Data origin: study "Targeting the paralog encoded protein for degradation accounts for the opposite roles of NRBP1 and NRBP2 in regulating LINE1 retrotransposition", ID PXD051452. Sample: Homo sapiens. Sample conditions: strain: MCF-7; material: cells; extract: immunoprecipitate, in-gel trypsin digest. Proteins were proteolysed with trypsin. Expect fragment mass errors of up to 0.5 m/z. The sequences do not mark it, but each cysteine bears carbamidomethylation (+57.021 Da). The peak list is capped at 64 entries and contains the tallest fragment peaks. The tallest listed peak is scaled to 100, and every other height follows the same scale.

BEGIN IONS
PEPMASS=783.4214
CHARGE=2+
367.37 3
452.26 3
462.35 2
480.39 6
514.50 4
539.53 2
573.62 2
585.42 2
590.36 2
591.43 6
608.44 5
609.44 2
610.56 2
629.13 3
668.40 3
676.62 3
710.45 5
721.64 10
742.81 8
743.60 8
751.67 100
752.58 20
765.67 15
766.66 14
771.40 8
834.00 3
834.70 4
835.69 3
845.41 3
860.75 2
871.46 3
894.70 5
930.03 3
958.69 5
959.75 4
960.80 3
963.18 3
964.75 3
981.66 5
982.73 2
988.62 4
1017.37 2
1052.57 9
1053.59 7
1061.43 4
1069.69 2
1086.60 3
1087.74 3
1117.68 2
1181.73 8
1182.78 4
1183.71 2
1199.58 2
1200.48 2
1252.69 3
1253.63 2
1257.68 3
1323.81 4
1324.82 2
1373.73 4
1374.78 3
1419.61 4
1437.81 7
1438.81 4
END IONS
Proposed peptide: KNAAEAM[+15.9949]LLQLGYK, near certain, 99%
Mods: oxidation on M7
Formula: C69H116N18O21S
Calculated monoisotopic mass: 1564.8283 Da
Matched intensity: 27%
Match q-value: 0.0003
Observed mass: 1564.828 Da
Stretches of unproven order: A4-E5, L11-K14
Peak annotations: y6 721.64 | y9 1052.57 | y9 isotope 1053.59 | y13 1437.81 | y4 480.39 | y5 608.44 | b9 958.69 | y8 981.66 | y13 isotope 1438.81 | y7 834.70 | b9 isotope 959.75 | y12 1323.81 | b5 514.50 | y11 1252.69 | y7 isotope 835.69 | b10 1086.60 | y5 isotope 609.44 | y12 isotope 1324.82 | y8 isotope 982.73 | y11 isotope 1253.63 | b6 585.42 | y4-H2O 462.35 | b10-NH3 1069.69 | y5-H2O 590.36